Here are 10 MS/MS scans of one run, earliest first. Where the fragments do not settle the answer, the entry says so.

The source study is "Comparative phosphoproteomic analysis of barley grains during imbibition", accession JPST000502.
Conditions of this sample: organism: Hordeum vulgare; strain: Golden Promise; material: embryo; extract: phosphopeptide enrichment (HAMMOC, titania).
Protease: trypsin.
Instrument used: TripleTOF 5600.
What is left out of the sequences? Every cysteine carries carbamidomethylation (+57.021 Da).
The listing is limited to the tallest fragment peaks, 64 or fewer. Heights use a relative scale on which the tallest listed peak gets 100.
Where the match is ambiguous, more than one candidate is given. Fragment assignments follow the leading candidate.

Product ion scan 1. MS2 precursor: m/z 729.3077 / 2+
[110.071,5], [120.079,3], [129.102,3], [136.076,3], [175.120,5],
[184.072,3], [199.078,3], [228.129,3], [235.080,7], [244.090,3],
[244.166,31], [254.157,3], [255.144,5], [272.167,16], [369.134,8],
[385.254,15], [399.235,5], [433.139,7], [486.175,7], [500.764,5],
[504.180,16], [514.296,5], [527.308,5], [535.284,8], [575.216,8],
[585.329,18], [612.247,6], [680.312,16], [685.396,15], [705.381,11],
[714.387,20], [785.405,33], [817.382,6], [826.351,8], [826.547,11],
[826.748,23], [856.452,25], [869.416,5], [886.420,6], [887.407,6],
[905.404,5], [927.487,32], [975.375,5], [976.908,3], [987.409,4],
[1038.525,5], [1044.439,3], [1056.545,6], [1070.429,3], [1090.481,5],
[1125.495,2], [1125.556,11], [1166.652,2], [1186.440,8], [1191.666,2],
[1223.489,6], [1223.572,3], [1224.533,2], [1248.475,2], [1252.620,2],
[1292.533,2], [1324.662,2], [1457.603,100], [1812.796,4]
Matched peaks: y(1) +R 175.120, y(2) +P 272.167, y(3) +L 385.254, y(4) +E 514.296, y(5) +A 585.329, y(6) +E 714.387, y(7) +A 785.405, y(8) +A 856.452, y(9) +A 927.487, y(10) +E 1056.545, b(11) 1186.440, y(2)-NH3 255.144, y(10)-H2O 1038.525, y(11)-H3PO4 1125.556, b(4)-H3PO4 433.139, b(5)-H3PO4 504.180, b(6)-H3PO4 575.216, b(10)-H3PO4 975.375, precursor-H3PO4++ 680.312, precursor 1457.603
Best candidate: SM(+15.99)S(+79.97)EAAAEAELPR (confidence 85%); or S(+79.97)M(+15.99)SEAAAEAELPR (confidence 5%)
The doubt is over which residue is modified.

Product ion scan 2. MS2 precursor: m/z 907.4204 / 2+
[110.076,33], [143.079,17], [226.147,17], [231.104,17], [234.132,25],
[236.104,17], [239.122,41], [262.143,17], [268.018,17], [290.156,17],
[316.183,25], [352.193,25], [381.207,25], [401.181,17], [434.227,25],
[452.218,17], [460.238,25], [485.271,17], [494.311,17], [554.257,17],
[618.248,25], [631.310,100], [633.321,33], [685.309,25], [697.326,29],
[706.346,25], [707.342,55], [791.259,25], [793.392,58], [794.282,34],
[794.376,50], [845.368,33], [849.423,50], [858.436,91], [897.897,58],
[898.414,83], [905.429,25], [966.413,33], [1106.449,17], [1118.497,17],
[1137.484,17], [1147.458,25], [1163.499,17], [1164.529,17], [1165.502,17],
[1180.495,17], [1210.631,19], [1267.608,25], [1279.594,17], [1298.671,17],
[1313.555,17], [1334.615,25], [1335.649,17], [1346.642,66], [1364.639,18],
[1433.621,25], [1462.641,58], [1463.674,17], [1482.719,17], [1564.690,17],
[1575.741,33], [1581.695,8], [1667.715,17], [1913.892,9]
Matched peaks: y(3) +FSK 381.207, y(10) 1164.529, y(14) 1462.641, y(15) +L 1575.741, b(3) +HTL 352.193, b(14) 1433.621, b(16) +FS 1667.715, y(7)-H2O 793.392, y(7)-NH3 794.376, y(13)-H3PO4 1267.608, y(14)-H3PO4 1364.639, b(10)-H3PO4 905.429, b(14)-H3PO4 1335.649, b(15)-H3PO4 1482.719, precursor-H3PO4++ 858.436, precursor-H2O++ 898.414
Best candidate: HTLPSGGVS(+79.97)SSTELFSK (confidence 25%); or HTLPS(+79.97)GGVSSSTELFSK (confidence 20%); or HTLPSGGVSSST(+79.97)ELFSK (confidence 15%); or HTLPSGGVSS(+79.97)STELFSK (confidence 15%)
The doubt is over which residue is modified.

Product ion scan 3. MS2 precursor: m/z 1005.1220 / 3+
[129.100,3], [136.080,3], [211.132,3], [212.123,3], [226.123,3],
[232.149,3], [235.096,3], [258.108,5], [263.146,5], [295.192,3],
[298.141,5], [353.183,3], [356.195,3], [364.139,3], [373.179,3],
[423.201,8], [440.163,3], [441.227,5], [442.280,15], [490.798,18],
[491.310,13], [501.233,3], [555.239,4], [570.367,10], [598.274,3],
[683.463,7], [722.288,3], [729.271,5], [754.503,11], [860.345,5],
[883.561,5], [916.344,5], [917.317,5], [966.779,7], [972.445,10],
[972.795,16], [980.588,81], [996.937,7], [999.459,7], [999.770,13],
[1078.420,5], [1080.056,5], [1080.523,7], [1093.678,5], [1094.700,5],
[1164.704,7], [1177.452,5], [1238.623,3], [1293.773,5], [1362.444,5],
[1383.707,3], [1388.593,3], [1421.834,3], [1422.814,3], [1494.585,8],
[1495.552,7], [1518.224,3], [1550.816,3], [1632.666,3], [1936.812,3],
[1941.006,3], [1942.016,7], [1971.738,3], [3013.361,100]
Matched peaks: y(4) 442.280, y(5) +K 570.367, y(6) +I 683.463, y(7) +A 754.503, y(9) +PE 980.588, y(9)++ 490.798, y(10) +I 1093.678, y(11) +A 1164.704, y(12) +E 1293.773, y(13) +Q 1421.834, y(18) 1941.006, y(20)++ +AM(+15.99) 1080.056, b(13) 1362.444, b(3)-H3PO4 226.123, b(12)-H3PO4 1177.452, b(15)-H3PO4 1494.585, a(2) 129.100, precursor-H3PO4+++ 972.445, precursor-NH3+++ 999.459, precursor 3013.361, internal PEA 298.141, y(18) isotope 1942.016
Best candidate: VGS(+79.97)SQNSDAM(+15.99)SDSTEQEAIPEAIKPIGR (confidence 35%); or VGSS(+79.97)QNSDAM(+15.99)SDSTEQEAIPEAIKPIGR (confidence 30%); or VGSSQNS(+79.97)DAM(+15.99)SDSTEQEAIPEAIKPIGR (confidence 30%)
The doubt is over which residue is modified.

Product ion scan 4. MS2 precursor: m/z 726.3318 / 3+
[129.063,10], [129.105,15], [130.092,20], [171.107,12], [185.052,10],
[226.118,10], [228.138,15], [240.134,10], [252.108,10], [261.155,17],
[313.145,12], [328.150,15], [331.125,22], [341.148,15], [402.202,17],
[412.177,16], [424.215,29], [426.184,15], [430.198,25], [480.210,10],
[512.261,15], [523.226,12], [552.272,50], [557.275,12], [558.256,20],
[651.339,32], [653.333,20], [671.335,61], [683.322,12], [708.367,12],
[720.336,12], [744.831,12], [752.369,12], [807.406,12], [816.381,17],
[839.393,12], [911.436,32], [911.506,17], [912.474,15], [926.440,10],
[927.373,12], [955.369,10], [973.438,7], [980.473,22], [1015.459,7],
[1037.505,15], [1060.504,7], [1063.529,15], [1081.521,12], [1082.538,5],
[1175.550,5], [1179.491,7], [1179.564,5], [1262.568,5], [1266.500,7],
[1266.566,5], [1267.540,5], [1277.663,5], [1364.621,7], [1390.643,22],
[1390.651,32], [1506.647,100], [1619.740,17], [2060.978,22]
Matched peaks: y(2) +NK 261.155, y(3) +Y 424.215, y(4) +Q 552.272, y(5) +V 651.339, y(9) 1179.491, y(12) +PTE 1506.647, y(13) +L 1619.740, b(4) 331.125, b(5) +V 430.198, b(6) +Q 558.256, b(7) +L 671.335, b(12) 1266.500, y(12)-H2O++ 744.831, b(5)-H2O 412.177, b(7)-H2O 653.333, b(10)-H2O 980.473, b(11)-H2O 1081.521, precursor-H2O+++ 720.336, internal PTE 328.150
Best candidate: AGDSVQLPTETS(+79.97)PYVQYNK (confidence 90%); or AGDSVQLPTET(+79.97)SPYVQYNK (confidence 5%)
The doubt is over which residue is modified.

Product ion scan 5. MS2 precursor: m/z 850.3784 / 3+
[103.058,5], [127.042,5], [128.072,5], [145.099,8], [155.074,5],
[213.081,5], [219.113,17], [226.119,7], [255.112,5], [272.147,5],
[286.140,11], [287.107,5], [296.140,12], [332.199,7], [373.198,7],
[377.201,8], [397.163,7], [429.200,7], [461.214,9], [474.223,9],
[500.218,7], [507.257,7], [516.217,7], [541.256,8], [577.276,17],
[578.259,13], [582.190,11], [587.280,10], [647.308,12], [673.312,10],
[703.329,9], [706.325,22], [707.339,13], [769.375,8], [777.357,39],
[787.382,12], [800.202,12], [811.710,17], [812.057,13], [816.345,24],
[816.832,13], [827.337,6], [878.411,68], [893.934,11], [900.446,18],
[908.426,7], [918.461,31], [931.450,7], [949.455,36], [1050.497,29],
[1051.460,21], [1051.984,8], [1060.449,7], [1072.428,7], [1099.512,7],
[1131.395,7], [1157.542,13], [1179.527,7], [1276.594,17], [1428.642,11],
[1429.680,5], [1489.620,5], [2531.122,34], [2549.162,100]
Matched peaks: y(3) +TEK 377.201, y(5) +AE 577.276, y(6) +E 706.325, y(7) +A 777.357, y(8) +T 878.411, y(9) +A 949.455, y(10) +T 1050.497, y(11) +E 1179.527, y(12) +P 1276.594, y(15)++ +STS(+79.97) 816.345, b(2) +AF 219.113, b(3) +L 332.199, b(6) +GEE 647.308, b(9) +GTI 918.461, y(9)-H2O 931.450, y(13)-H3PO4++ 673.312, y(20)-NH3++ 1072.428, b(9)-H2O 900.446, internal LGEE 429.200
Best candidate: AFLGEEGTISTS(+79.97)PETATAEAETEK (confidence 95%)

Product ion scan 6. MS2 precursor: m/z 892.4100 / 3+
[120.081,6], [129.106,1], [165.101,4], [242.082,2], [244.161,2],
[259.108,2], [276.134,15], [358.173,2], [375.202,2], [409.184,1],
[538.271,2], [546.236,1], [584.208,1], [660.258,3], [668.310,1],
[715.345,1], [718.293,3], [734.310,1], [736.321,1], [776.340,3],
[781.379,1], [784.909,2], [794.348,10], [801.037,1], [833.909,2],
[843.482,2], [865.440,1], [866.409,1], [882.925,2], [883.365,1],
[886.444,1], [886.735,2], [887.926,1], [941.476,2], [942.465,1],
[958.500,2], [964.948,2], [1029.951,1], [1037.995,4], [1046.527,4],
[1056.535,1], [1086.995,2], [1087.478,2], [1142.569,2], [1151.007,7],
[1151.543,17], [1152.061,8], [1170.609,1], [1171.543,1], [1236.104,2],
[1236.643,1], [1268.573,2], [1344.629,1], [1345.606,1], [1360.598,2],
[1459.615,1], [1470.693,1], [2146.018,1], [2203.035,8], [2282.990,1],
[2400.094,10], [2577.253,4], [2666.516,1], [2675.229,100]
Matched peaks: y(2) +PK 244.161, y(7) 941.476, y(10) +PDD 1268.573, y(13)++ +ERI 833.909, y(15)++ +FD 964.948, y(17)++ +ED 1086.995, y(19)++ +GA 1151.007, y(20) +V 2400.094, b(2) +FQ 276.134, b(3) +V 375.202, y(7)-H3PO4 843.482, y(8)-H3PO4 958.500, y(10)-H3PO4 1170.609, y(13)-H3PO4++ 784.909, y(17)-H3PO4++ 1037.995, y(18)-H3PO4 2146.018, y(19)-H3PO4 2203.035, y(19)-H2O 2282.990, y(20)-H3PO4++ 1151.543, b(2)-NH3 259.108, b(3)-NH3 358.173, precursor-NH3+++ 886.735, precursor 2675.229, immonium F 120.081
Best candidate: FQVGAEDFDERIPDDFVRQS(+79.97)PK (confidence 90%)

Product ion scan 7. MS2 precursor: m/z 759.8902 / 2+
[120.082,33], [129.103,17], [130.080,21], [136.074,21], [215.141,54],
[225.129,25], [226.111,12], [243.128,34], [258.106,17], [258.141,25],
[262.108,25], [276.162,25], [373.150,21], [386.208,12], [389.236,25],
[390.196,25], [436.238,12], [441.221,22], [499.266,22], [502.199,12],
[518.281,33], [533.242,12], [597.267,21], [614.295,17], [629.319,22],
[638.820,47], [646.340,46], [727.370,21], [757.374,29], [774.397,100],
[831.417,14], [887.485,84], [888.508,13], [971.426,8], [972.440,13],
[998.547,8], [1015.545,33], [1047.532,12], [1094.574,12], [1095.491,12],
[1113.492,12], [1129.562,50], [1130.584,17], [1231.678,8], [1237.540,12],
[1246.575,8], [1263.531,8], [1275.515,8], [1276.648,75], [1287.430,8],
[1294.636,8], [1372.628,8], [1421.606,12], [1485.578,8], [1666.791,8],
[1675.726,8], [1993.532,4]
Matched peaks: y(3) +LEK 389.236, y(4) +E 518.281, y(5) +Q 646.340, y(6) +Q 774.397, y(7) +I 887.485, y(8) +Q 1015.545, y(9) +N 1129.562, y(10) +F 1276.648, y(10)++ 638.820, b(3) +EIF 390.196, y(1)-H2O 129.103, y(2)-H2O 258.141, y(5)-NH3 629.319, y(6)-NH3 757.374, y(8)-H2O++ 499.266, b(5)-H2O 614.295, b(6)-H2O 727.370, a(2) 215.141, internal QE 258.106, immonium F 120.082
Best candidate: EIFNQIQQELEK (confidence 99%)

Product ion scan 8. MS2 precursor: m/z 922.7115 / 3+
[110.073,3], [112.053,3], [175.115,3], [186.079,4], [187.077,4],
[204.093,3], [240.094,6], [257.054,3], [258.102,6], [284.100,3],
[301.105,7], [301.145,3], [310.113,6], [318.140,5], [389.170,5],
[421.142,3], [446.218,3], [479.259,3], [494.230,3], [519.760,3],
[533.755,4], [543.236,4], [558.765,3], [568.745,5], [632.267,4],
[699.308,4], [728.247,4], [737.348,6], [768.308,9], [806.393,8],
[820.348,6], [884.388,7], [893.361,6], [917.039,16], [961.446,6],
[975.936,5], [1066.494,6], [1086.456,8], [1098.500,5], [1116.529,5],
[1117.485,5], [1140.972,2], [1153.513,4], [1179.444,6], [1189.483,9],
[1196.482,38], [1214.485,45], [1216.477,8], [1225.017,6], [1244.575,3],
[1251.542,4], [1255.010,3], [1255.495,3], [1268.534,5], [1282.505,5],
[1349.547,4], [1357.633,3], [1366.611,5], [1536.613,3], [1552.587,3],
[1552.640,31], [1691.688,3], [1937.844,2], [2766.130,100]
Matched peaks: y(3) +NNA 318.140, y(13) 1552.640, y(18)++ 1086.456, y(21)++ +SYS 1255.010, b(10) 1214.485, b(16)++ 975.936, b(19)++ +S(+79.97)PY 1189.483, b(20)++ +A 1225.017, y(6)-NH3 632.267, y(12)-H3PO4 1357.633, y(13)-NH3++ 768.308, b(2)-H2O 240.094, b(7)-H3PO4 820.348, b(10)-H3PO4 1116.529, b(10)-H2O 1196.482, b(10)-H3PO4++ 558.765, b(20)-NH3++ 1216.477, precursor-NH3+++ 917.039, precursor 2766.130
Best candidate: EQSYSRS(+79.97)PAQPPQREES(+79.97)PYANNA (confidence 70%); or EQS(+79.97)YSRSPAQPPQREES(+79.97)PYANNA (confidence 10%); or EQSYS(+79.97)RSPAQPPQREES(+79.97)PYANNA (confidence 5%)
The doubt is over which residue is modified.

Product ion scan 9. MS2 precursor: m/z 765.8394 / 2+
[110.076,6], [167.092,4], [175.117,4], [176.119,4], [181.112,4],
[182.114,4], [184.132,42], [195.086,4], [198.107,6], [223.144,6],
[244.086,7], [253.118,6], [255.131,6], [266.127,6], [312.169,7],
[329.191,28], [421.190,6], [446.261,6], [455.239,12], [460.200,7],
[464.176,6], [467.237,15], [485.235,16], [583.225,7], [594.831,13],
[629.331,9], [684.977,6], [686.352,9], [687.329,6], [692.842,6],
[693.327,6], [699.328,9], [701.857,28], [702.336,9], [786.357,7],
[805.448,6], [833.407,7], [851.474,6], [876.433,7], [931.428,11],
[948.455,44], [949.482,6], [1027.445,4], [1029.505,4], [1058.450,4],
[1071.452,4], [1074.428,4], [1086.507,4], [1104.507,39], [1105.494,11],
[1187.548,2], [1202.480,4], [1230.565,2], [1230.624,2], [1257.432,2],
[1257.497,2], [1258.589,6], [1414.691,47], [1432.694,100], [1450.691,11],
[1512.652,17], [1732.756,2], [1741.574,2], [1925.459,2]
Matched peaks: y(1) +R 175.117, y(3) +PG 329.191, y(5) +SS(+79.97) 583.225, b(7) 629.331, b(8) +G 686.352, b(9) +F 833.407, b(10) +D 948.455, b(12) +SS(+79.97) 1202.480, y(3)-NH3 312.169, y(5)-H3PO4 485.235, b(10)-NH3 931.428, b(12)-H3PO4 1104.507, b(14)-H3PO4 1258.589
Best candidate: RGGGSTLGFDSS(+79.97)PGR (confidence 80%); or RGGGSTLGFDS(+79.97)SPGR (confidence 10%)
The doubt is over which residue is modified.

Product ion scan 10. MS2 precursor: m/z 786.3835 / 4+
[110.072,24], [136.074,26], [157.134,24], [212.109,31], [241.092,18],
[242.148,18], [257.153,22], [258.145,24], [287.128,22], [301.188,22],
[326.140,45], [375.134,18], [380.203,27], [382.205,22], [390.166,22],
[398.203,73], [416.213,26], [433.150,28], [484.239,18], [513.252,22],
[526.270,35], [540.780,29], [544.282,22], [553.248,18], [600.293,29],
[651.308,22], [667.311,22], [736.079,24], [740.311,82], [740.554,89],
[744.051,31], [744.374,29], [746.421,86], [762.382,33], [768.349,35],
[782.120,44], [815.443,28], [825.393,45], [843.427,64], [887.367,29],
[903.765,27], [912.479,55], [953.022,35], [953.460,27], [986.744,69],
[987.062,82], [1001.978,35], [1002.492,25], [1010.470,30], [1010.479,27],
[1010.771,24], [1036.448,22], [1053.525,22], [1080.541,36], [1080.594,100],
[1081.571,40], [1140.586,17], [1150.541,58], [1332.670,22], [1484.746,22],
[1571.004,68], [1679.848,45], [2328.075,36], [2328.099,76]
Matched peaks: y(7) 746.421, y(9) +PS(+79.97) 1010.470, y(17)++ 953.460, y(18)++ +P 1001.978, y(21) +PNN 2328.099, y(23)+++ +SL 843.427, b(5) 416.213, b(6) +Q 544.282, b(10) 912.479, b(12) +NN 1140.586, b(22)+++ 744.051, y(8)-H3PO4 815.443, y(11)-H3PO4 1080.594, y(13)-H3PO4 1332.670, y(16)-H3PO4 1679.848, b(5)-H2O 398.203, b(6)-H2O 526.270, precursor-NH3++++ 782.120, internal PAPS(+79.97) 433.150, internal PIHHD 600.293, immonium H 110.072
Best candidate: STGGLQASLPNNPQPIHHDPAPS(+79.97)PTTSGRK (confidence 90%)